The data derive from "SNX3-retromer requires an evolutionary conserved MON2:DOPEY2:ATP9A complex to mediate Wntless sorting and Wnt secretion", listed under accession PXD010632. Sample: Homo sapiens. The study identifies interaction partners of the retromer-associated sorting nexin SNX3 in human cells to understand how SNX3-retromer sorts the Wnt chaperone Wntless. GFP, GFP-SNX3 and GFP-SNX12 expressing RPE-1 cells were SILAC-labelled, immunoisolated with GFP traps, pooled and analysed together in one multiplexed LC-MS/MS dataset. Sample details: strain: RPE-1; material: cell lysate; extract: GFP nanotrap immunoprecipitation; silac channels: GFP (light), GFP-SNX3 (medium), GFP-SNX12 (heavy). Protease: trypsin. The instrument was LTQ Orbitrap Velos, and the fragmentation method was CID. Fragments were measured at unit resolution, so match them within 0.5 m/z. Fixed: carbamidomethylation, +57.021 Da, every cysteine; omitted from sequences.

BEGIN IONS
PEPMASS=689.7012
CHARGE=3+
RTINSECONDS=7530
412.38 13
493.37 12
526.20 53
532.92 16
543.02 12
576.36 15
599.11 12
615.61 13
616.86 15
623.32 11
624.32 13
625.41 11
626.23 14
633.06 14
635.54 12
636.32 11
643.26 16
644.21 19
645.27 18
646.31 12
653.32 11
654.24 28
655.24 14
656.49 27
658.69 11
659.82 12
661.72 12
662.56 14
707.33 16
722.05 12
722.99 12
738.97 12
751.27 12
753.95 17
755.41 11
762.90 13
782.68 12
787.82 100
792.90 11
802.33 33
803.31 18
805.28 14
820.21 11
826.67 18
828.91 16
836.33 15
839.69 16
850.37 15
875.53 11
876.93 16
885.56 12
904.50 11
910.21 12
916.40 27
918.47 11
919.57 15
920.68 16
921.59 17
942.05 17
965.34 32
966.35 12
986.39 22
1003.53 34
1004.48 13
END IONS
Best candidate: TIK(+8.01)DLQEEVSNLYNNIR(+10.01) (prob. 0.99)
Error: +2.6 ppm
Share of listed intensity explained: 28%
Bonds covered: 9 of 16
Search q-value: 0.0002
Protein: E3 UFM1-protein ligase 1 (UFL1, O94874)
Residues: 536-552
Taxon: Homo sapiens
Order taken from the database: T1-Q6, L12-Y13
Peak labels: 526.20: y4, 802.33: y6, 916.40: y7, 1003.53: y8, 707.33: b6, 836.33: b7, 965.34: b8, 532.92: b9(2+), 576.36: b10(2+), 885.56: b15(2+), 942.05: b16(2+), 803.31: y6 iso1, 966.35: b8 iso1, 1004.48: y8 iso1